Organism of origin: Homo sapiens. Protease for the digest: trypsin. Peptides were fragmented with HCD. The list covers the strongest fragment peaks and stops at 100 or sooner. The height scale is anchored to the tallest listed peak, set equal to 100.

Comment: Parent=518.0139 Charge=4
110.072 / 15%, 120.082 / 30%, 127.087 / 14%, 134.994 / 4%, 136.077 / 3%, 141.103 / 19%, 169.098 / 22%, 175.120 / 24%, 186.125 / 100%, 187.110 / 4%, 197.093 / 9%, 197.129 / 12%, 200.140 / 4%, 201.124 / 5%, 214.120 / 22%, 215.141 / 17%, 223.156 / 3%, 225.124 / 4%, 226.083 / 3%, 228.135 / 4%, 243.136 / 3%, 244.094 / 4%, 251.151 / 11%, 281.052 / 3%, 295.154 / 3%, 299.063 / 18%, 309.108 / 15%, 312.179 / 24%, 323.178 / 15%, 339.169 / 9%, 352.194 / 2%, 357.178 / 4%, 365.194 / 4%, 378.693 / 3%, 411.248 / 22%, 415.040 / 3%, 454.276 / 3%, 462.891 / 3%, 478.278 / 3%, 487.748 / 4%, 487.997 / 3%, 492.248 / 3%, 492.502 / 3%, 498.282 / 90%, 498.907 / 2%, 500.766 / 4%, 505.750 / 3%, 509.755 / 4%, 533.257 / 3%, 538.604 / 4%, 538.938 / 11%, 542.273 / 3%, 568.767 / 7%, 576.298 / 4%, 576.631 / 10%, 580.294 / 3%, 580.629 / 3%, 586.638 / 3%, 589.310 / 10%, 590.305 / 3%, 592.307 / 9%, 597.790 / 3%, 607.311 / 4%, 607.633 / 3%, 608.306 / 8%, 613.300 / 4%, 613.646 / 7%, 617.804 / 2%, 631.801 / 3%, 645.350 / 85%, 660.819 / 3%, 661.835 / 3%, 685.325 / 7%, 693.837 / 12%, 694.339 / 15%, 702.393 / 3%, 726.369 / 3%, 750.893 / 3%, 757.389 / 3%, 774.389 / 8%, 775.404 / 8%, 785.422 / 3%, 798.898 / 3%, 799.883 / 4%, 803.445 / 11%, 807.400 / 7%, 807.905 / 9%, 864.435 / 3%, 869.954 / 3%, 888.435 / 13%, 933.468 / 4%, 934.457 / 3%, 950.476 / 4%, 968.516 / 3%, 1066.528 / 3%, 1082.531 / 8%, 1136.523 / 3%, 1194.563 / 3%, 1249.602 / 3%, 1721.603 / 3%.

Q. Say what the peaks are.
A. 186.125 = a2+; 498.282 = y4+; 645.350 = y5+; 120.082 = Imm-F; 312.179 = y2+; 175.120 = y1+; 214.120 = b2+; 169.098 = SV-H2O internal; 411.248 = y3+; 215.141 = LT internal; 694.339 = y11++ M+1; 110.072 = Imm-H; 323.178 = y5++; 888.435 = y7+; 197.129 = LT-H2O internal; 693.837 = y11++; 251.151 = IH internal; 339.169 = ELN-H2O internal; 197.093 = b2-NH3+; 807.905 = y13++ M+1; 774.389 = y6+; 775.404 = y13-CH4SO++; 685.325 = y11-NH3++; 807.400 = y13++; 568.767 = y9++; 357.178 = ELN internal; 576.298 = y14+++; 538.604 = y13+++; 225.124 = EL-H2O internal; 228.135 = LN internal; 365.194 = NIH internal; 200.140 = LN-CO internal; 187.110 = SV internal; 244.094 = NE internal; 295.154 = y2-NH3+; 378.693 = y6-H2O++; 1136.523 = y9+; 661.835 = y11-CH4SO++; 478.278 = LNIH internal; 223.156 = IH-CO internal; 226.083 = NE-H2O internal; 1249.602 = y10+; 243.136 = EL internal; 462.891 = y11+++

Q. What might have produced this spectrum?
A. NVELNIHLTM(+15.99)NEFSVHR 99%